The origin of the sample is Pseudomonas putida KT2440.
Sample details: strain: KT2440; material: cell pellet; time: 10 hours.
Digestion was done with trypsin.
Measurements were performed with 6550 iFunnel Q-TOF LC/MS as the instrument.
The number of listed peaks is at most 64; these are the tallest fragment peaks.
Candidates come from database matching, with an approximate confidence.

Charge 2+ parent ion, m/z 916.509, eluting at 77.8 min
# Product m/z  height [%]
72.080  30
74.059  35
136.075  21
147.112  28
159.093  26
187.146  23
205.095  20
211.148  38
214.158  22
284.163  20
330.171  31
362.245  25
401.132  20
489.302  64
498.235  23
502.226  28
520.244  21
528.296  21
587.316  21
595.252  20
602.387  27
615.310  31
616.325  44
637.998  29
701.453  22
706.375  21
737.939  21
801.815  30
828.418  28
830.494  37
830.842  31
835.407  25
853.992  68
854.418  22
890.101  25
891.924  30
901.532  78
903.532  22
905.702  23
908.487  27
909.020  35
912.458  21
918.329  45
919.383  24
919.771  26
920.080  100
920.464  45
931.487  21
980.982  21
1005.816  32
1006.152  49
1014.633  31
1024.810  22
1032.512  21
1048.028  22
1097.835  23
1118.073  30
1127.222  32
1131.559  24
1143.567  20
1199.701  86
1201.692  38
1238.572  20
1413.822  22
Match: SVTMTLGQLAEVLGATLK - confident, 99%
Mods: none
Formula: C80H142N20O26S
Calculated monoisotopic mass: 1831.0125 Da
Share of listed intensity explained: 28%
Protein: UDP-3-O-acylglucosamine N-acyltransferase (lpxD, Q88MH0)
Observed mass: 1831.003 Da
Residues whose order the peaks leave open: S1-M4, G7-L9, G14-L17
Identified fragments: y12 at 1199.701 | y9 at 901.532 | y5 at 489.302 | y8 at 830.494 | Imm-T at 74.059 | b6-18 at 615.310 | Imm-V at 72.080 | y1 at 147.112 | b5-18 at 502.226 | y6 at 602.387 | b11 at 1131.559 | y14 at 1413.822 | y7 at 701.453 | b5 at 520.244 | b9 at 931.487